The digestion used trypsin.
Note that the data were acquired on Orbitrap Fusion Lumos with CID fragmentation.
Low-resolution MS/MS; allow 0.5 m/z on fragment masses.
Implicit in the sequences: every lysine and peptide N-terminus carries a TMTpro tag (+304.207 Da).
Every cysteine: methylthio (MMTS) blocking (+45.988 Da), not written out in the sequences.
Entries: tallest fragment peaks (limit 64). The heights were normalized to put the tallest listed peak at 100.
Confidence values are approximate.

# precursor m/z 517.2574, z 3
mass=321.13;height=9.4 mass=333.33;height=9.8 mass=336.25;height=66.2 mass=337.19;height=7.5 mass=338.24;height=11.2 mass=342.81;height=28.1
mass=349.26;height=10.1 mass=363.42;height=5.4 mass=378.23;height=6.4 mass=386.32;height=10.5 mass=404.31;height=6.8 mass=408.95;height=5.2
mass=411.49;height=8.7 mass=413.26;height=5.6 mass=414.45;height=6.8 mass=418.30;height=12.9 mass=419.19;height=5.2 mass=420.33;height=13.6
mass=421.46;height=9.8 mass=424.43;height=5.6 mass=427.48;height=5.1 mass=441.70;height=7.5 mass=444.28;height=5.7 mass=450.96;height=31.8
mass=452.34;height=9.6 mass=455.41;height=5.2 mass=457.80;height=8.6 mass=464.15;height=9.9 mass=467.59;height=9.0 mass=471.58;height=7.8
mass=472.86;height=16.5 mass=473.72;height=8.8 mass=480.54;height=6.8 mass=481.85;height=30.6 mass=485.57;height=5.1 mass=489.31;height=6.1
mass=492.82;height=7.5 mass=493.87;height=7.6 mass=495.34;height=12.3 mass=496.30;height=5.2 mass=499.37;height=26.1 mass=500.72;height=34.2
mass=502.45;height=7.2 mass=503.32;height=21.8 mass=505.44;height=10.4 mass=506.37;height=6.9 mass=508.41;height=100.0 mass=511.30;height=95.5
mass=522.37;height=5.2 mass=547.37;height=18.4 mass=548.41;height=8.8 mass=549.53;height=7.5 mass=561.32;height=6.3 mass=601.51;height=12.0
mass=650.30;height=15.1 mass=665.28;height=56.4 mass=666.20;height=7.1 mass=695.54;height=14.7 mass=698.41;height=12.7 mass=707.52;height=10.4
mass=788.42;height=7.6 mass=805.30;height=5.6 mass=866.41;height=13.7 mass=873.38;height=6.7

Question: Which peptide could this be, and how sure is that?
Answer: LEHSEWDSSR
Reliability: very high, 99%

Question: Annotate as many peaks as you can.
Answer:
ion	m/z
y3	349.26
y4	464.15
y5	650.30
y7	866.41
y8^2	502.45
b1	418.30
b2	547.37
b3^2	342.81
b4^2	386.32
b5^2	450.96
b7^2	601.51
prec-H2O^3	511.30
b2 13C	548.41

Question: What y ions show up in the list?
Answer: y3, y4, y5, y7 and y8.

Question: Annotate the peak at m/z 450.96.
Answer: m/z 450.96 is due to b5^2, that is, the first 5 residues (LEHSE), charge 2+.